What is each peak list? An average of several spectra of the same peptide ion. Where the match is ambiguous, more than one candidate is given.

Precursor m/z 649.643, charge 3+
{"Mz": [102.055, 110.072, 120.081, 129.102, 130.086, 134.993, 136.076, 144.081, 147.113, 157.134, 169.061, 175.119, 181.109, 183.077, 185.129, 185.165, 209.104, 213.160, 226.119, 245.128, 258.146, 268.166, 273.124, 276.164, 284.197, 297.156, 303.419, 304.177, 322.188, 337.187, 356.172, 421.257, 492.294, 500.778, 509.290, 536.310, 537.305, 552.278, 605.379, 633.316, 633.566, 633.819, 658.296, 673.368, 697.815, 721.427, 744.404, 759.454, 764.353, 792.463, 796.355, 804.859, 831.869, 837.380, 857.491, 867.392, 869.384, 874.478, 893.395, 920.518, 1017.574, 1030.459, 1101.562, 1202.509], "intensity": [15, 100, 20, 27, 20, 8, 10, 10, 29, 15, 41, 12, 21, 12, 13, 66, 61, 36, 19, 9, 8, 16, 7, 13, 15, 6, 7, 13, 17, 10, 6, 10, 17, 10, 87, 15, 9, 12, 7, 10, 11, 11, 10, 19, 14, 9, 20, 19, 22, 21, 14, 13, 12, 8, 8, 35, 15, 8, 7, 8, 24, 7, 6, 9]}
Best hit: VLAAF(+0.98)ELGDHEPDFETR
Estimated confidence: 99%
Mods: deamidation on F5 | Chemical formula: C87H127N21O30 | Calculated mass: 1945.9058 Da | Matched intensity: 29% | Bonds covered: 10 of 16 | From protein: L-threonine dehydratase biosynthetic IlvA (ilvA, P04968) | Taxon: Escherichia coli
Fragment annotation: 102.055 is imm. E, 110.072 is imm. H, 120.081 is imm. F, 175.119 is y1, 185.165 is a2, 213.160 is b2, 276.164 is y2, 284.197 is b3, 552.278 is y4, 658.296 is y11^2+, 764.353 is y6, 893.395 is y7, 1030.459 is y8, 1202.509 is y10

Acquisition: The sample comes from Escherichia coli. MS2 fragmentation method: HCD.